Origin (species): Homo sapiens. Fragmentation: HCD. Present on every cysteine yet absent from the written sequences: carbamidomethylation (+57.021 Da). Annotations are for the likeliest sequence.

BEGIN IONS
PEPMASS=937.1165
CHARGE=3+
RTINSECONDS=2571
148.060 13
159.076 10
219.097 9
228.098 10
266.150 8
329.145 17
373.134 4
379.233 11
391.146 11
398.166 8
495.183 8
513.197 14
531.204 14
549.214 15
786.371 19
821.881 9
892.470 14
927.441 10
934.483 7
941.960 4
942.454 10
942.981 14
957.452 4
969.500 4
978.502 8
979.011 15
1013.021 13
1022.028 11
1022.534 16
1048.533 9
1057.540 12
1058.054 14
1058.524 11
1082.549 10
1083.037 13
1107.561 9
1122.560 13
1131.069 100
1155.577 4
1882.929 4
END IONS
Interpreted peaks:
148.060 → y1
219.097 → y2
941.960 → y18(2+)
1082.549 → y21(2+)
1131.069 → y22(2+)
159.076 → b2
549.214 → b6
927.441 → b10
1122.560 → y22-NH3(2+)
228.098 → b3-H2O
329.145 → b4-H2O
531.204 → b6-H2O
266.150 → PPA internal
379.233 → PPAL internal
391.146 → STSD internal
Putative IDs:
1. ASSTSDPPALPDSTEAKPHITEVTASAE	about even
Precursor neutral mass: 2808.328 Da